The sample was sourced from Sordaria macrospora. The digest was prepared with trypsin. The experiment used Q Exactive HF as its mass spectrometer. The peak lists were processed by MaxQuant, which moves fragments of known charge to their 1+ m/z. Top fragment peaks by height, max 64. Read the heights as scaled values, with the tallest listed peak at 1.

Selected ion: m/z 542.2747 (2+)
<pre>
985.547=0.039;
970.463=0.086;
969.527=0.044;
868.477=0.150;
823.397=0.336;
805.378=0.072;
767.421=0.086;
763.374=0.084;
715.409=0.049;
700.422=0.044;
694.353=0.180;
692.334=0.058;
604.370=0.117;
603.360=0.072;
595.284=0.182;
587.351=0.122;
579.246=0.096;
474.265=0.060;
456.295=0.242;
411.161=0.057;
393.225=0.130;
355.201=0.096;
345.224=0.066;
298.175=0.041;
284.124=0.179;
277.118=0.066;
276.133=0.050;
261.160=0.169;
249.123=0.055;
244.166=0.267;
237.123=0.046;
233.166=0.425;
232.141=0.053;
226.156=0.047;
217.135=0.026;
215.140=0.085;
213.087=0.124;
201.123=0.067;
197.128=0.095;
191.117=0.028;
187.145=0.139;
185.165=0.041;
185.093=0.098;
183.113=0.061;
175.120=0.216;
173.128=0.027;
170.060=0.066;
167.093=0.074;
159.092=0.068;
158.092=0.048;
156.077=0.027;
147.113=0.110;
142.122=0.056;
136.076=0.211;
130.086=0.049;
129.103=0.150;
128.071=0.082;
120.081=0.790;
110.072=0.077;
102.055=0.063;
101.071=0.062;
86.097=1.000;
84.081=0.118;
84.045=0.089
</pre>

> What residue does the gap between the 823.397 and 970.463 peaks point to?
The spacing of 147.066 matches phenylalanine (F), whose residue mass is 147.068.

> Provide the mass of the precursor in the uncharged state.
1082.535 Da, which is the difference m/z − 1.00728 multiplied by 2.

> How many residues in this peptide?
Its length is 9 residues.

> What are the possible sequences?
LFEVSDAFR
Posterior probability: 0.99

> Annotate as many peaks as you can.
y1: 175.120
y3: 393.225
y5: 595.284
y6: 694.353
y7: 823.397
y8: 970.463
b2: 261.160
y1-NH3: 158.092
y7-H2O: 805.378
a2: 233.166
int FE-CO: 249.123
int FE: 277.118
imm. E-H2O: 84.045
imm. L/I: 86.097
imm. E: 102.055
imm. F: 120.081

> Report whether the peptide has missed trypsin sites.
Missed sites: 0.

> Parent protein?
DNA-directed RNA polymerase subunit beta (SMACR_08679, A0A8S8ZMF5), residues 1199 to 1207.

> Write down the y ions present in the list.
y1, y3, y5, y6, y7 and y8.

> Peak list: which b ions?
b2.